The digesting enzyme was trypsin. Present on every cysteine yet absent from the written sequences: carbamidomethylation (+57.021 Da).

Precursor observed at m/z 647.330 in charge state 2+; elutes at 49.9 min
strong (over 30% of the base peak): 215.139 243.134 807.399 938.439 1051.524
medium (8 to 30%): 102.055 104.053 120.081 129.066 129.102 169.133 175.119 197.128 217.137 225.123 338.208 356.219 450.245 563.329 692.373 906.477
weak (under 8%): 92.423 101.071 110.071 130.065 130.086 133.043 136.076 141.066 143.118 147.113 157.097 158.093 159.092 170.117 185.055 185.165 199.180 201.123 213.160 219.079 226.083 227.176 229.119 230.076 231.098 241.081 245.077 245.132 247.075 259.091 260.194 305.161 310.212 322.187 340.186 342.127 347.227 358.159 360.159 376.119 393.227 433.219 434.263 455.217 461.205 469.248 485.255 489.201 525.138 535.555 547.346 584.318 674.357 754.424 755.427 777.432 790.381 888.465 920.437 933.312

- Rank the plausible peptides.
  EILMDELGAFR
Estimated probability: 99%

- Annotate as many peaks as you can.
  175.119: y1, 322.187: y2, 393.227: y3, 450.245: y4, 563.329: y5, 692.373: y6, 807.399: y7, 938.439: y8, 1051.524: y9, 243.134: b2, 356.219: b3, 158.093: y1-NH3, 305.161: y2-NH3, 433.219: y4-NH3, 674.357: y6-H2O, 920.437: y8-H2O, 225.123: b2-H2O, 338.208: b3-H2O, 469.248: b4-H2O, 102.055: a1, 215.139: a2, 101.071: GA-CO internal, 129.066: GA internal, 199.180: IL-CO internal, 217.137: LM-CO internal, 219.079: MD-CO internal, 227.176: IL internal, 245.077: DE internal, 245.132: LM internal, 247.075: MD internal, 358.159: DEL internal, 360.159: LMD internal, 376.119: MDE internal, 489.201: LMDE internal, 104.053: imm M, 120.081: imm F

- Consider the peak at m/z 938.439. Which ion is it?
  Ion: y8. m/z: 938.439. Corresponds to the last 8 residues (MDELGAFR), charge 1+.

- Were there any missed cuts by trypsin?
  No.

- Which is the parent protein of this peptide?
  Branched-chain-amino-acid aminotransferase (BB406_00145, A0AAE5U8J0, Helicobacter pylori), residues 271 to 281; the same sequence is also encoded elsewhere (other genes: 3).

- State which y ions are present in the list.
  y1, y2, y3, y4, y5, y6, y7, y8 and y9.